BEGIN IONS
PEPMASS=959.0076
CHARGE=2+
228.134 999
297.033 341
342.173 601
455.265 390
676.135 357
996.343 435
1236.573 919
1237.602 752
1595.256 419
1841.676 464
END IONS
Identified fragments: y11 1236.573, b2 +VQ 228.134, b3 +N 342.173, b4 +L 455.265
Assignment: VQNLLIGEAFDDLREGK, probability 0.90
Theoretical neutral mass: 1916.0003 Da
Mass error: +0.2 ppm
Intensity explained: 51%
Backbone bonds with an ion: 4 of 16
Precursor neutral mass: 1916.001 Da

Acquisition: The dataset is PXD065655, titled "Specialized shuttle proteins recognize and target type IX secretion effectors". The sample material stems from Flavobacterium johnsoniae. Recorded for this sample: strain: CJ1827 (streptomycin-resistant derivative of ATCC 17061); material: cell lysate; medium: Casitone Yeast Extract (CYE); extract: anti-GFP co-immunoprecipitation after DSSO cross-linking. Protein digestion was performed with trypsin. MS/MS acquired on Q Exactive Plus. Fragments with a clear isotope pattern were recalculated as singly charged ions.